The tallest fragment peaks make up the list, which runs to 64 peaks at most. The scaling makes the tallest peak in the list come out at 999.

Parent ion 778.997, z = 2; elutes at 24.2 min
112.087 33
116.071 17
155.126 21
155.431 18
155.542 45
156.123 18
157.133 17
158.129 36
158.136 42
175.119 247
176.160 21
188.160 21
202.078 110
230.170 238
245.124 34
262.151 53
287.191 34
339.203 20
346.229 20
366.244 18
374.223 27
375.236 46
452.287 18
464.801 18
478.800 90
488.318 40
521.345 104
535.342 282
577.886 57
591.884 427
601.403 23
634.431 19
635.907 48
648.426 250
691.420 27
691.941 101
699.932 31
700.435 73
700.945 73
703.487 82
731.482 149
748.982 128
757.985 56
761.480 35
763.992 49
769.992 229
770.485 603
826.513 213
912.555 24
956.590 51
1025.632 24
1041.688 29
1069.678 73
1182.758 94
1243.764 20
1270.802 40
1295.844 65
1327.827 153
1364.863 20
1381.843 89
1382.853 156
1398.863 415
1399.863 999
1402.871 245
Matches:
1. [TMT6plex]-GSK[TMT6plex]PQIIISR (0.99)
Formula: C64[13C]8H127N17[15N]2O18
Theoretical neutral mass: 1555.9816 Da
Matched intensity: 54%
Bond coverage: 8 of 9
Measured neutral mass: 1555.979 Da
Residues whose order the peaks leave open: P4-Q5
Matched peaks:
prec-17^2	770.485
b7^2	591.884
b6^2	535.342
b8^2	648.426
y1	175.119
tag ion	230.170
prec-18^2	769.992
y7	826.513
b3	731.482
b9^2	691.941
b7	1182.758
b5^2	478.800
a3	703.487
b6	1069.678
b8	1295.844
y2	262.151
b5	956.590
y9^2	635.907
y3	375.236
y4	488.318
y9	1270.802
y2-17	245.124
b1	287.191
imm(R-17)	112.087
a6	1041.688
b2	374.223
y5	601.403
b9-18	1364.863
int(PQI)	339.203
a2	346.229
int(PQII)	452.287

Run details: The sample is from Chryseobacterium sp. P567. Recorded for this sample: strain: WX1; material: cells; time: 24 h; medium: doxycycline degradation medium. The enzyme used for digestion was trypsin. Fragmentation was carried out by HCD, with Orbitrap Exploris 480 as the instrument.